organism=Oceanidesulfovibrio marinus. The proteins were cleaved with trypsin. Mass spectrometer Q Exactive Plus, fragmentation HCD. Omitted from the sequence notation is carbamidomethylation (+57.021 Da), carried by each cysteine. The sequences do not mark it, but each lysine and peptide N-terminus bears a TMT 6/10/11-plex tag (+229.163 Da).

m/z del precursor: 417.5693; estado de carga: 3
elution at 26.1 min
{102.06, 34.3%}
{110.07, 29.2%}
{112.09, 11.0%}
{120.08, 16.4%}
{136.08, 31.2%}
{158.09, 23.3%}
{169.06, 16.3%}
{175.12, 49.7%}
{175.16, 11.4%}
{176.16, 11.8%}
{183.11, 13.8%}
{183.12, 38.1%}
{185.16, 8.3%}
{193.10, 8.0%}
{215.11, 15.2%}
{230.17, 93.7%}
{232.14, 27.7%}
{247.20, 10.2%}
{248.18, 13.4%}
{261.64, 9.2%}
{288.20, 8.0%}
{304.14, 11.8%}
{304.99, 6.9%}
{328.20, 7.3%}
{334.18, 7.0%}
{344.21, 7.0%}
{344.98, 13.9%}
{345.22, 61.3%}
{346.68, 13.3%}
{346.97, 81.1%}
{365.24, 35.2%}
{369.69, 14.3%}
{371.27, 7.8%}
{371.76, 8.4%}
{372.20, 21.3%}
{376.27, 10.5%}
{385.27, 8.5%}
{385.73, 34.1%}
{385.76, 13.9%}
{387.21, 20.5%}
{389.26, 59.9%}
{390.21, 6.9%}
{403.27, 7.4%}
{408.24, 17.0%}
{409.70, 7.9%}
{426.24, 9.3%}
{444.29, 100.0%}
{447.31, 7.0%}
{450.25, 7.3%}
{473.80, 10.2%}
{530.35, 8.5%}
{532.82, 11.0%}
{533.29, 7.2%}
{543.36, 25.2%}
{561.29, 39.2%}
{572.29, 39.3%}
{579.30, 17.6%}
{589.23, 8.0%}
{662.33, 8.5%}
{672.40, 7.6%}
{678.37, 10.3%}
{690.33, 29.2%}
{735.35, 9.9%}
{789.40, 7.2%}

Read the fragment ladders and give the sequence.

Given a precursor m/z of 417.5693 and a charge of 3+, the neutral mass equals 1249.686 Da.

From the C-terminus, the y series, with water plus one proton (19.018) as its origin:
y1 175.12: +156.10 = R
y2 232.14: +57.02 = G
y3 345.22: +113.08 = L/I
y4 444.29: +99.07 = V
y5 543.36: +99.07 = V
y6 672.40: +129.04 = E
The gap from the last y ion to the whole peptide (MH+) is 578.29, which corresponds to maybe W + Y, after taking off the terminal +229.16; order not shown

From these steps alone: <gap 578.29>EVVLGR. I and L are not distinguished.

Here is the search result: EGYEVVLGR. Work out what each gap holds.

Gap 578.29 -> [TMT6plex]-EGY (578.290)
Total: 1249.687 Da calculated, 1249.686 Da from the precursor.

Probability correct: 99%
What each peak is:
102.06 Imm-E
112.09 Imm-R-NH3
136.08 Imm-Y
158.09 y1-NH3
175.12 y1
215.11 y2-NH3
230.17 intact tag
232.14 y2
328.20 y3-NH3
345.22 y3
444.29 y4
543.36 y5
561.29 b3-H2O
579.30 b3
672.40 y6
690.33 b4-H2O
789.40 b5-H2O